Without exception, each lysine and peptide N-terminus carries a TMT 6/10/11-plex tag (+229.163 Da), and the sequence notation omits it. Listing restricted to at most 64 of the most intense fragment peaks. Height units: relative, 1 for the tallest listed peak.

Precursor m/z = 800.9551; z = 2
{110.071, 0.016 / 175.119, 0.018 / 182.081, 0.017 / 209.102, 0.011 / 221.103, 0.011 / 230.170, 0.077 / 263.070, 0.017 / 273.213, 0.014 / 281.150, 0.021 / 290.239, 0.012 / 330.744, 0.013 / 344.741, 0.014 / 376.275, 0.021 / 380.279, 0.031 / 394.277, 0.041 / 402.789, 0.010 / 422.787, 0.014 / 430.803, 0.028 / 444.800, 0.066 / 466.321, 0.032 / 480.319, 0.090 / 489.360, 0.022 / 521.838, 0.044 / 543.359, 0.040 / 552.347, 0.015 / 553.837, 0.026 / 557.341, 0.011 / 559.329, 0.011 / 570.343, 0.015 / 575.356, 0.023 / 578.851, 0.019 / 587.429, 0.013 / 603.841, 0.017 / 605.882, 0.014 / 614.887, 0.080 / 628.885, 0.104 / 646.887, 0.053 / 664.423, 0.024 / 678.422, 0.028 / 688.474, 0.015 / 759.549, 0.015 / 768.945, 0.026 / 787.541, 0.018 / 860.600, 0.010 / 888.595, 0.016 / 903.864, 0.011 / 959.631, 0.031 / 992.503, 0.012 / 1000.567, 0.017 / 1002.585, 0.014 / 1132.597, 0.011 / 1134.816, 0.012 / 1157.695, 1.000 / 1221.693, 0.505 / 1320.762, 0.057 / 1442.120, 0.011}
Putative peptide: KTVTAM(+15.99)DVVY [near certain, 99%]
Modifications: oxidation on M6
Theoretical neutral mass: 1599.8948 Da
Mass error: +0.5 ppm
Matched intensity: 66%
Backbone bonds with an ion: 9 of 9
Peptide ends: one end was not made by the enzyme
Residues whose order the peaks leave open: none
Peak annotations: 182.081: y1 | 230.170: intact tag | 281.150: y2 | 480.319: b5++ | 553.837: b6++ | 587.429: b1 | 688.474: b2 | 759.549: a3 | 787.541: b3 | 860.600: a4 | 888.595: b4 | 959.631: b5 | 1157.695: b7-CH4SO | 1221.693: b7 | 1320.762: b8

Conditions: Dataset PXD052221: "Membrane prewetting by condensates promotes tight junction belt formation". Sample: Canis lupus familiaris. Conditions of this sample: strain: MDCK-II. Peptides were produced with trypsin as the protease. Note that the instrument was Orbitrap Fusion Lumos.